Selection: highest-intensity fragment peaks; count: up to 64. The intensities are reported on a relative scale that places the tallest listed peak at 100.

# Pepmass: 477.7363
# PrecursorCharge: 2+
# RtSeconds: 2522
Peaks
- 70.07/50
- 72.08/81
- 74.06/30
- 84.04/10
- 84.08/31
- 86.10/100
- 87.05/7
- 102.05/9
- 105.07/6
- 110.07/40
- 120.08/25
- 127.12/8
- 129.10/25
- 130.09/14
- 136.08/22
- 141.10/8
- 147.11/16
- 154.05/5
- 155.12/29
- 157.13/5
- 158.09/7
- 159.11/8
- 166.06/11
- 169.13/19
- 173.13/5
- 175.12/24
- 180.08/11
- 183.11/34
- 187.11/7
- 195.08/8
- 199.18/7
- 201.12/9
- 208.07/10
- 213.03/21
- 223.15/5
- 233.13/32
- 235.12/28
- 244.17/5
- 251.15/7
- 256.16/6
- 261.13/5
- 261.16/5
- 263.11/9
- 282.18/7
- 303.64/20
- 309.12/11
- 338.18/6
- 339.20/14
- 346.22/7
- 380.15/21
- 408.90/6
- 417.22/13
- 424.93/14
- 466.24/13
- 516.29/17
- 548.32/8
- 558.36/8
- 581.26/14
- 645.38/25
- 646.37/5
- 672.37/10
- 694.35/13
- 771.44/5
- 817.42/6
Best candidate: M(ox)LLDQYR
Probability correct: 99%
Other contenders: none
Modifications: oxidation on M1
Calculated mass: 953.4641 Da
Share of listed intensity explained: 24%
Backbone bonds with an ion: 5 of 6
Source protein: Alpha-mannosidase 2 (MAN2A1, Q16706)
Species: Homo sapiens
Residues whose order the peaks leave open: M1-L2
Assigned peaks: y1 = 175.12 | y2 = 338.18 | y3 = 466.24 | y4 = 581.26 | y5 = 694.35 | b2 = 261.13 | y1-NH3 = 158.09 | a2 = 233.13 | immonium Q-NH3 = 84.04 | immonium L/I = 86.10 | immonium Y = 136.08

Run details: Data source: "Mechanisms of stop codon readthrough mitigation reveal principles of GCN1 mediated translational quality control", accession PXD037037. Species in the dataset: Caenorhabditis elegans and Homo sapiens. The protein sample was treated with trypsin for digestion. Instrument and fragmentation method: Q Exactive HF, HCD.